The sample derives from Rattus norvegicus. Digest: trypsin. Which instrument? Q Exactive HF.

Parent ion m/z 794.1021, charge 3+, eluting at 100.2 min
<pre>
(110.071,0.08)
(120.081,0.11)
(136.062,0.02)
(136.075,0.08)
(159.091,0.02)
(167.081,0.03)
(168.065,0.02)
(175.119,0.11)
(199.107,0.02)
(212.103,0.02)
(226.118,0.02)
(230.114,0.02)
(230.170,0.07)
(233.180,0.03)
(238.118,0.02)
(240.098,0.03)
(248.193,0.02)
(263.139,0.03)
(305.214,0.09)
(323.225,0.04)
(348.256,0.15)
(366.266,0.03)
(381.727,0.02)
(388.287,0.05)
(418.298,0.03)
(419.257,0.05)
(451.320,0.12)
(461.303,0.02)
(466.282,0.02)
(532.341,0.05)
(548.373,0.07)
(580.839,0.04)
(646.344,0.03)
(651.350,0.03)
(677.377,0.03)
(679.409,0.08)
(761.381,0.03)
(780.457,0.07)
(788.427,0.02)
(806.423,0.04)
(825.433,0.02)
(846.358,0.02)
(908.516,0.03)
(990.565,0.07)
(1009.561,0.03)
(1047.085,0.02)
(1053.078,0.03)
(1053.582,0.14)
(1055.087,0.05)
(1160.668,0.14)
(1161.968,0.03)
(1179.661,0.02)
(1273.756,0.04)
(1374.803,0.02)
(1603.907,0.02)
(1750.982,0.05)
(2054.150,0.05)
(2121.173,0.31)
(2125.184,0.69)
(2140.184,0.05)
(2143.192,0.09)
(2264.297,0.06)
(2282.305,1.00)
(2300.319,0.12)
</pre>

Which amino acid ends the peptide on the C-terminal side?
R (arginine).

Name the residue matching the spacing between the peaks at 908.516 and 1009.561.
Between the peaks lies a gap of 101.045, matching threonine (T), for which the residue mass is 101.048.

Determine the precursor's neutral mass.
Subtract 1.00728 from the m/z and multiply the result by 3: 2379.284 Da.

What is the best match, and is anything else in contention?
(tmtpro)-NLFTQTLGLGS(ph)QK(tmtpro)ER
How sure: 0.99

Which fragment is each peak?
[(1160.668, "y8-98"), (120.081, "imm. F"), (175.119, "y1"), (305.214, "intact tag"), (679.409, "b3"), (990.565, "y6-98"), (780.457, "b4"), (532.341, "b2"), (1750.982, "y13-98"), (419.257, "b1"), (1273.756, "y9-98"), (580.839, "y8-98(2+)"), (908.516, "b5"), (1009.561, "b6"), (788.427, "parent-17(3+)"), (1374.803, "y10-98"), (1603.907, "y12-98"), (1179.661, "b8")]

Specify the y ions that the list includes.
y1.